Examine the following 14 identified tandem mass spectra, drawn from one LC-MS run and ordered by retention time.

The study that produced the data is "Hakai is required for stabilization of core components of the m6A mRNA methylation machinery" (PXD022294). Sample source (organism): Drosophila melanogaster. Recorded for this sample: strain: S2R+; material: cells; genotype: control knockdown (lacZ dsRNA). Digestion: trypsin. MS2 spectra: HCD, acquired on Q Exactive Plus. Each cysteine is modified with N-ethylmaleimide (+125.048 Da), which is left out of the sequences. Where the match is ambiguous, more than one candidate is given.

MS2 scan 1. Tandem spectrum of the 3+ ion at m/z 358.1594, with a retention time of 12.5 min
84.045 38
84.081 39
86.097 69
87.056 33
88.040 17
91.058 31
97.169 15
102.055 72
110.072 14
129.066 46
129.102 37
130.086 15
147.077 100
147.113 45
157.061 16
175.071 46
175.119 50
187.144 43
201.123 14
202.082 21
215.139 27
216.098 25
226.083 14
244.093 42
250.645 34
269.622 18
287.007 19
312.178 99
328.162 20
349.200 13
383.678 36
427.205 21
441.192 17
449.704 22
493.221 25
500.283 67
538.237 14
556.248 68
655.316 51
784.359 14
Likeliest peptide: SSNEVEDHR - high
Share of listed intensity explained: 63% | Bond coverage: 8 of 8 | Order not fixed by the main ion series: none
Annotation:
mz,ion
84.05,imm(E-H2O)
87.06,imm(N)
88.04,imm(D)
102.06,imm(E)
110.07,imm(H)
147.08,a2
157.06,b2-H2O
175.07,b2
175.12,y1
202.08,internal SN
216.10,internal NE-CO
226.08,internal NE-H2O
244.09,internal NE
269.62,y4-H2O++
312.18,y2
328.16,y5++
383.68,y6-H2O++
427.21,y3
441.19,y7-NH3++
449.70,y7++
493.22,y8++
538.24,y4-H2O
556.25,y4
655.32,y5
784.36,y6

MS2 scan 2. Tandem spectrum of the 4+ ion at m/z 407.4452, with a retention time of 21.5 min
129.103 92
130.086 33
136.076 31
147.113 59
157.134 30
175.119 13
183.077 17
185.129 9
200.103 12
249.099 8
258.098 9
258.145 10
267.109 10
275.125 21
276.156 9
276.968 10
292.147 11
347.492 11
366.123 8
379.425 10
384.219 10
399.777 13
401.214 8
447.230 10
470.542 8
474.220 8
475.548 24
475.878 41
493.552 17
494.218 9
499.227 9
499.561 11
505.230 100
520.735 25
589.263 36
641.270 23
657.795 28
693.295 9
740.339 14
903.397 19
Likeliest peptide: LAQHHHYVCHEK - high
Share of listed intensity explained: 73% | Bond coverage: 10 of 11 | Order not fixed by the main ion series: C9-H10
Annotation:
mz,ion
129.10,y1-H2O
130.09,y1-NH3
136.08,imm(Y)
147.11,y1
157.13,a2
185.13,b2
200.10,internal AQ
249.10,internal HE-H2O
258.15,y2-H2O
267.11,internal HE
275.13,internal HH
276.16,y2
347.49,y7+++
366.12,internal CH
474.22,internal AQHH
494.22,b11+++
505.23,y11+++
520.74,y7++
589.26,y8++
641.27,y4
657.80,y9++
740.34,y5
903.40,y6

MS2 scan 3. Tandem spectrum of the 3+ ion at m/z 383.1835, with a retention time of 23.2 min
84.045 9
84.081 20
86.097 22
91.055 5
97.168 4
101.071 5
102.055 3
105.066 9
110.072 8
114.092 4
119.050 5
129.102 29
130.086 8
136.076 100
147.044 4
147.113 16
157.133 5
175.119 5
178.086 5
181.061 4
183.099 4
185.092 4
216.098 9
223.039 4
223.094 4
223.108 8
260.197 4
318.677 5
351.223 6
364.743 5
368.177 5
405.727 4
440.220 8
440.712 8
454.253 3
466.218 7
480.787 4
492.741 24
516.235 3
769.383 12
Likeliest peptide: YSQDEHQLK - high
Share of listed intensity explained: 75% | Bond coverage: 4 of 8 | Order not fixed by the main ion series: S2-Q3, D4-Q7
Annotation:
mz,ion
84.05,imm(E-H2O)
84.08,imm(K-NH3)
86.10,imm(L/I)
101.07,imm(Q)
102.06,imm(E)
110.07,imm(H)
129.10,y1-H2O
130.09,y1-NH3
136.08,imm(Y)
147.11,y1
216.10,internal SQ
223.11,a2
260.20,y2
318.68,y5-H2O++
440.22,y7-H2O++
440.71,y7-NH3++
492.74,y8++
769.38,y6

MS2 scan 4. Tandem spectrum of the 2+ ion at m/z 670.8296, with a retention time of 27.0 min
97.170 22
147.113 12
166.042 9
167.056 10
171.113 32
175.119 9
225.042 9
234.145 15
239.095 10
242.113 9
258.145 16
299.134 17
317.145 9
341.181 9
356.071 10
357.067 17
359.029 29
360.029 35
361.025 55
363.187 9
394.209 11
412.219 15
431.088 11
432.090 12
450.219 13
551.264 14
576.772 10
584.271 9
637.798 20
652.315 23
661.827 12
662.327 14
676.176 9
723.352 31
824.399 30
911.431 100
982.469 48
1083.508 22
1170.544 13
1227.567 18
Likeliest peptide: LGSTASTATTSESK - high
Share of listed intensity explained: 60% | Bond coverage: 13 of 13 | Order not fixed by the main ion series: none
Annotation:
mz,ion
147.11,y1
171.11,b2
234.15,y2
258.15,b3
317.15,internal GSTA
341.18,b4-H2O
363.19,y3
412.22,b5-H2O
450.22,y4
551.26,y5
576.77,y12-H2O++
652.32,y6
661.83,p-H2O++
662.33,p-H2O++ M+1
723.35,y7
824.40,y8
911.43,y9
982.47,y10
1083.51,y11
1170.54,y12
1227.57,y13

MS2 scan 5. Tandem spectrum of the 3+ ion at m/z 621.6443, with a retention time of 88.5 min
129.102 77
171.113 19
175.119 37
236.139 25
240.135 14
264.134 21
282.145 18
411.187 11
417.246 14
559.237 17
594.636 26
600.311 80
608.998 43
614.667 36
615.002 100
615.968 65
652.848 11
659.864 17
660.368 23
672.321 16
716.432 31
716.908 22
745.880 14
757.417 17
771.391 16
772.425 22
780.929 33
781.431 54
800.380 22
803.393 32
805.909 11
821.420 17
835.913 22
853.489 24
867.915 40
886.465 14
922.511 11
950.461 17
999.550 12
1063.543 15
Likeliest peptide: KEDADLQLEM(+15.99)EKLER - high
Share of listed intensity explained: 44% | Bond coverage: 10 of 14 | Order not fixed by the main ion series: A4-D5, M10-K12, L13-E14
Annotation:
mz,ion
175.12,y1
240.14,b2-H2O
417.25,y3
559.24,b5
600.31,p-CH4SO+++
615.97,p-NH3+++
652.85,y10++
672.32,b6
745.88,y12++
757.42,y6-CH4SO
771.39,y13-CH4SO++
800.38,b7
803.39,y13++
821.42,y6
835.91,y14-CH4SO++
867.92,y14++
886.47,y7-CH4SO
950.46,y7
999.55,y8-CH4SO
1063.54,y8

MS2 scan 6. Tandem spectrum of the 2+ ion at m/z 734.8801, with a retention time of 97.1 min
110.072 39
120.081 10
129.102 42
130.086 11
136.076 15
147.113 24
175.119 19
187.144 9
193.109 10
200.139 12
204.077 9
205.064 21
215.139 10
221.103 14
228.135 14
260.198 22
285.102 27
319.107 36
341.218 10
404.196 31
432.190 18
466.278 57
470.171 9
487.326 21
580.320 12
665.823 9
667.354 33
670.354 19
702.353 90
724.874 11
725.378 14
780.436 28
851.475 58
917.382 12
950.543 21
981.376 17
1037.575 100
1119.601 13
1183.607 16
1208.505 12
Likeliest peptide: GM(+15.99)NISVAISNPPPR - high
Share of listed intensity explained: 48% | Bond coverage: 10 of 13 | Order not fixed by the main ion series: G1-M2
Annotation:
mz,ion
175.12,y1
200.14,internal NI-CO
205.06,b2
228.14,internal NI
319.11,b3
404.20,a4
432.19,b4
466.28,y4
580.32,y5
667.35,y6
780.44,y7
851.48,y8
950.54,y9
1037.58,y10

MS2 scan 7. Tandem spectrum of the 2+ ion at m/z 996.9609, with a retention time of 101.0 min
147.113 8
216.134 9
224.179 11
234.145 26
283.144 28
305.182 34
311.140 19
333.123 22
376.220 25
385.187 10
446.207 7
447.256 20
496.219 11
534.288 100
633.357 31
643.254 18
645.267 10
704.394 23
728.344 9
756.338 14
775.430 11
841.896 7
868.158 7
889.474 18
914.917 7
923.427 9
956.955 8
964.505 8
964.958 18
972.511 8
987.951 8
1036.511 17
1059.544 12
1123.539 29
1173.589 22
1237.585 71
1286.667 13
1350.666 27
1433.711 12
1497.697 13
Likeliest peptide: FYGQM(+15.99)INSM(+15.99)NAAVSAAASK - high
Share of listed intensity explained: 93% | Bond coverage: 17 of 18 | Order not fixed by the main ion series: G3-Q4
Annotation:
mz,ion
147.11,y1
216.13,y2-H2O
234.15,y2
283.14,a2
305.18,y3
311.14,b2
333.12,internal GQM(+15.99)
376.22,y4
446.21,internal GQM(+15.99)I
447.26,y5
496.22,b4
534.29,y6
633.36,y7
643.25,b5
704.39,y8
728.34,a6
756.34,b6
775.43,y9
841.90,y17++
889.47,y10
914.92,y18-NH3++
923.43,y18++
964.96,p-CH4SO++
972.51,y11-CH4SO
987.95,p-H2O++
1036.51,y11
1059.54,y12-CH4SO
1123.54,y12
1173.59,y13-CH4SO
1237.59,y13
1286.67,y14-CH4SO
1350.67,y14
1433.71,y15-CH4SO
1497.70,y15

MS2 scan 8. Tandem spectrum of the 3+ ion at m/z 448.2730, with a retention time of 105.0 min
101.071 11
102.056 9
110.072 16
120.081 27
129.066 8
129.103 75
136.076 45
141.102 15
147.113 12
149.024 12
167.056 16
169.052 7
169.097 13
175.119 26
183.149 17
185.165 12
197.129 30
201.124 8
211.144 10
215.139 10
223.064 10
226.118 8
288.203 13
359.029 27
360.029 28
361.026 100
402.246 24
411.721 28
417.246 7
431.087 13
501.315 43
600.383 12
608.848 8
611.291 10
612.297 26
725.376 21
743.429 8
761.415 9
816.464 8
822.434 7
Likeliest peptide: IVKVDSTVVNLR - fairly high
Share of listed intensity explained: 18% | Bond coverage: 5 of 11 | Order not fixed by the main ion series: I1-T7
Annotation:
mz,ion
175.12,y1
185.17,a2
288.20,y2
402.25,y3
501.32,y4
600.38,y5
743.43,b7

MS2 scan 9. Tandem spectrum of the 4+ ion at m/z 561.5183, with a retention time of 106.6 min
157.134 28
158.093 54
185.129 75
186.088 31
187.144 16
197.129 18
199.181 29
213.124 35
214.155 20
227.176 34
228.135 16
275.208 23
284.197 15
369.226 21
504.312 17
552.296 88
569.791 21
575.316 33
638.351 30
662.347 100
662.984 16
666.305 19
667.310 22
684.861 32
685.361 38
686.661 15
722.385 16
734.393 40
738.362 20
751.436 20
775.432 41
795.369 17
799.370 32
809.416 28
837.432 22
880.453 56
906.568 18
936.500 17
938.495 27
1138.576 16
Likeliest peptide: NAADEKEM(+15.99)SLAEYLGTNDKK - fairly high
Share of listed intensity explained: 31% | Bond coverage: 7 of 19 | Order not fixed by the main ion series: N1-A2, D4-L10, A11-E12, G15-D18
Annotation:
mz,ion
158.09,a2
186.09,b2
275.21,y2
569.79,y10++
662.35,y6
662.98,y17+++
686.66,y18+++
775.43,y7
799.37,y14-NH3++
938.50,y8
1138.58,y10

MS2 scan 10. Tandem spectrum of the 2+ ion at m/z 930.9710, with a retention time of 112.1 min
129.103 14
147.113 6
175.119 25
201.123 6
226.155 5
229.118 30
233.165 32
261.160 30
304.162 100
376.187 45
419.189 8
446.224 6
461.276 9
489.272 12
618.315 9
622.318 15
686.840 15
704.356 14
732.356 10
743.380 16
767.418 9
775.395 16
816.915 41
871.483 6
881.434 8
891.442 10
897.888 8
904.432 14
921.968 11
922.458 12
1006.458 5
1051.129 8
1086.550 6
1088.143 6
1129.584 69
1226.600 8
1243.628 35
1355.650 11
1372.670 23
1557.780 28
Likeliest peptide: VEFIENPKEASVVDER - high
Share of listed intensity explained: 90% | Bond coverage: 12 of 15 | Order not fixed by the main ion series: P7-K8, S11-V13
Annotation:
mz,ion
175.12,y1
201.12,a2
226.16,internal PK
229.12,b2
233.17,internal FI-CO
261.16,internal FI
304.16,y2
376.19,b3
419.19,y3
461.28,a4
489.27,b4
618.32,b5
622.32,y11++
686.84,y12++
704.36,y6
732.36,b6
743.38,y13++
775.40,y7
816.92,y14++
881.43,y15++
904.43,y8
921.97,p-H2O++
922.46,p-NH3++
1086.55,b9
1129.58,y10
1226.60,b11-H2O
1243.63,y11
1355.65,y12-NH3
1372.67,y12
1557.78,b14

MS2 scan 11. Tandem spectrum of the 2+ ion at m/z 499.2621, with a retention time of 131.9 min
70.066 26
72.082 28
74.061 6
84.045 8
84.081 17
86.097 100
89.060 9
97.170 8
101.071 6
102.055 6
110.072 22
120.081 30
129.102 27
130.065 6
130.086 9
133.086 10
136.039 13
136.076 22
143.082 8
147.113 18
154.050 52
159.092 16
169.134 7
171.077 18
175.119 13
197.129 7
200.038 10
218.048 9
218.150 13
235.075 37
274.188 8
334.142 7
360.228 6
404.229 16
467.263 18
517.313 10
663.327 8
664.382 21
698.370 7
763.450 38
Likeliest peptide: SM(+15.99)VFLWAK - high
Share of listed intensity explained: 61% | Bond coverage: 6 of 7 | Order not fixed by the main ion series: S1-M2
Annotation:
mz,ion
72.08,imm(V)
84.08,imm(K-NH3)
86.10,imm(L/I)
120.08,imm(F)
129.10,y1-H2O
130.09,y1-NH3
147.11,y1
159.09,imm(W)
171.08,b2-CH4SO
218.15,y2
235.08,b2
334.14,b3
360.23,internal VFL
404.23,y3
467.26,p-CH4SO++
517.31,y4
664.38,y5
763.45,y6

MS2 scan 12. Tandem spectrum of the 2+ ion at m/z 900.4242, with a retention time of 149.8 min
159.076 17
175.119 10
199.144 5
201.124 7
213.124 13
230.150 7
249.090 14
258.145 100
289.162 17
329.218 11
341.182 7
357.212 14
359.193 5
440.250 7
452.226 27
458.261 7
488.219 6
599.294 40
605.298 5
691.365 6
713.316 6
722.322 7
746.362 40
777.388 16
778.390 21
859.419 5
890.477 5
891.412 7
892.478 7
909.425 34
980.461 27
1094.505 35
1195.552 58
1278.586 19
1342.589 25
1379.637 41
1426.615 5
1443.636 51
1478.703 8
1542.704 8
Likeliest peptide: TGVVTM(+15.99)TNAYFFYNR - high
Share of listed intensity explained: 87% | Bond coverage: 13 of 14 | Order not fixed by the main ion series: T1-G2
Annotation:
mz,ion
159.08,b2
175.12,y1
199.14,internal VV
201.12,internal VT
230.15,a3
249.09,internal TM(+15.99)
258.15,b3
289.16,y2
329.22,a4
357.21,b4
440.25,b5-H2O
452.23,y3
458.26,b5
599.29,y4
605.30,b6
713.32,y11-H2O++
722.32,y11++
746.36,y5
909.43,y6
980.46,y7
1094.51,y8
1195.55,y9
1278.59,y10-CH4SO
1342.59,y10
1379.64,y11-CH4SO
1426.62,y11-NH3
1443.64,y11
1478.70,y12-CH4SO
1542.70,y12

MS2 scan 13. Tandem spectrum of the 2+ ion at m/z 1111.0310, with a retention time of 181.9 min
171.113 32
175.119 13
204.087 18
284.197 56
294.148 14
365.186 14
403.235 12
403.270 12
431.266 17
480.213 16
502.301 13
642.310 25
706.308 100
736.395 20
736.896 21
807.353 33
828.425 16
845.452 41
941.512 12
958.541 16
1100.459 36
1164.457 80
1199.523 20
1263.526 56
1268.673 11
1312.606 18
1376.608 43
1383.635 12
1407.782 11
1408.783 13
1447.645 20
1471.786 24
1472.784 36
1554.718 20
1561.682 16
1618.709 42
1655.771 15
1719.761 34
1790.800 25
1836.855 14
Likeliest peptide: AVLFATGNALVCETPEDAM(+15.99)K - high
Share of listed intensity explained: 81% | Bond coverage: 15 of 19 | Order not fixed by the main ion series: A1-V2, C12-E13, P15-E16, M19-K20
Annotation:
mz,ion
171.11,b2
284.20,b3
294.15,y2
365.19,y3
403.27,a4
431.27,b4
480.21,y4
502.30,b5
642.31,y6-CH4SO
706.31,y6
807.35,y7
828.43,b9-NH3
845.45,b9
941.51,b10-NH3
958.54,b10
1100.46,y9-CH4SO
1164.46,y9
1199.52,y10-CH4SO
1263.53,y10
1312.61,y11-CH4SO
1376.61,y11
1447.65,y12
1554.72,y14-CH4SO
1561.68,y13
1618.71,y14
1655.77,y15-CH4SO
1719.76,y15
1790.80,y16

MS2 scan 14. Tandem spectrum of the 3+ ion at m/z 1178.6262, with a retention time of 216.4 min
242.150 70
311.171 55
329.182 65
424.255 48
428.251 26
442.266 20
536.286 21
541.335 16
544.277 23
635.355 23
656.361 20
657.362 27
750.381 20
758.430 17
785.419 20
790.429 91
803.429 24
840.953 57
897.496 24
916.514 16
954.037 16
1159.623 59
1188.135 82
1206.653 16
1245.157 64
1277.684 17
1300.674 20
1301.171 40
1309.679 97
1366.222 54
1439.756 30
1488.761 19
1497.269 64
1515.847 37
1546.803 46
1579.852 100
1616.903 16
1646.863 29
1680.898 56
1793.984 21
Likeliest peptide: IQSIVDFIENGPENALLTPYIQSLKDVTIM(+15.99)R - high
Share of listed intensity explained: 97% | Bond coverage: 18 of 30 | Order not fixed by the main ion series: I1-Q2, P12-A15, P19-I21, Q22-K25, T28-R31
Annotation:
mz,ion
242.15,b2
311.17,b3-H2O
329.18,b3
424.26,b4-H2O
428.25,internal QSIV
442.27,b4
536.29,y4
541.34,b5
635.36,y5
656.36,b6
750.38,y6
758.43,y13-CH4SO++
785.42,b7-H2O
790.43,y13++
803.43,b7
840.95,y14++
897.50,y15++
916.51,b8
954.04,y16++
1159.62,y20++
1188.14,y21++
1206.65,y10
1245.16,y22++
1277.68,y23-CH4SO++
1300.67,y23-H2O++
1301.17,y23-NH3++
1309.68,y23++
1366.22,y24++
1439.76,y25++
1488.76,y26-NH3++
1497.27,y26++
1515.85,y13-CH4SO
1546.80,y27++
1579.85,y13
1616.90,y14-CH4SO
1646.86,y29++
1680.90,y14
1793.98,y15